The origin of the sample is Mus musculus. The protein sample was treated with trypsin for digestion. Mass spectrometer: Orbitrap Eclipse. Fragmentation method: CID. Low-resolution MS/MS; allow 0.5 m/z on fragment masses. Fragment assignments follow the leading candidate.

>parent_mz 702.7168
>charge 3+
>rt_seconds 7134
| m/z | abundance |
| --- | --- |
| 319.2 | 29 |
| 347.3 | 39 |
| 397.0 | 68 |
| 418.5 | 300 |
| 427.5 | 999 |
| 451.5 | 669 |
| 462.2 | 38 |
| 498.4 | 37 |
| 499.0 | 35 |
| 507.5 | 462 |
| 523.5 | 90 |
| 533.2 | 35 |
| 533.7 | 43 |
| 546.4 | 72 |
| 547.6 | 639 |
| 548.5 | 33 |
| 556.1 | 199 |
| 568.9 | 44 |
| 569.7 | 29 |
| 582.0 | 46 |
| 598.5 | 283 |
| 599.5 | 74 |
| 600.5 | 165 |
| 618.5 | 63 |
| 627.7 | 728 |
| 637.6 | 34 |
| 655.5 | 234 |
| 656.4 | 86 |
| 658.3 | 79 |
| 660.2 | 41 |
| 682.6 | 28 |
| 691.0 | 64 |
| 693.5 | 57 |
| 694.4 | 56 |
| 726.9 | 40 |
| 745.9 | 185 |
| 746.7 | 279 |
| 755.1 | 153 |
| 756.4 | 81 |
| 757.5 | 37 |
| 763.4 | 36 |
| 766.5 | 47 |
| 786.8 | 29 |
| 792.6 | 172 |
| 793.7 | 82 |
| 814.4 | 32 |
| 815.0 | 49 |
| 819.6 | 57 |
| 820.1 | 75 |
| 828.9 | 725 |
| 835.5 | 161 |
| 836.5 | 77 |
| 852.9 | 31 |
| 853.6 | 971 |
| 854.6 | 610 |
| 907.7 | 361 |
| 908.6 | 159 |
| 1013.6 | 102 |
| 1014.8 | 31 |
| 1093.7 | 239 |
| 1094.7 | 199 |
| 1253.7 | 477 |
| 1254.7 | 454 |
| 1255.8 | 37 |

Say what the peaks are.
y_1 +K[TMTpro] 451.5, y_2 +F 598.5, y_3 +G 655.5, y_4 +T 756.4, y_5 +P 853.6, y_5(2+) 427.5, y_6 +C[Carbamidomethyl] 1013.6, y_6(2+) 507.5, y_7(2+) +W 600.5, b_1 +[TMTpro]-I 418.5, b_2 +Q 546.4, b_3 +F 693.5, b_4 +V 792.6, b_5 +D 907.7, b_6 +W 1093.7, b_6(2+) 547.6, b_7 +C[Carbamidomethyl] 1253.7, b_7(2+) 627.7, b_10(2+) +PTG 755.1, b_11(2+) +F 828.9, y_5-H2O 835.5, y_6-H2O(2+) 498.4, b_7-H2O(2+) 618.5, b_10-H2O(2+) 745.9, b_11-H2O(2+) 819.6, y_2 iso1 599.5, y_3 iso1 656.4, y_4 iso1 757.5, b_4 iso1 793.7, y_5 iso1 854.6, b_5 iso1 908.6, y_6 iso1 1014.8, b_6 iso1 1094.7, b_7 iso1 1254.7

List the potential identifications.
[TMTpro]-IQFVDWC[Carbamidomethyl]PTGFK[TMTpro] (secure)

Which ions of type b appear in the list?
b1, b2, b3, b4, b5, b6, b7, b10 and b11.

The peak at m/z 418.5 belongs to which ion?
It is b_1 at m/z 418.5: the first residue (I), charge 1+.

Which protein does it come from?
Tubulin alpha-1A chain (Tuba1a, P68369), residues 341 to 352 (other genes whose proteins hold it: 6).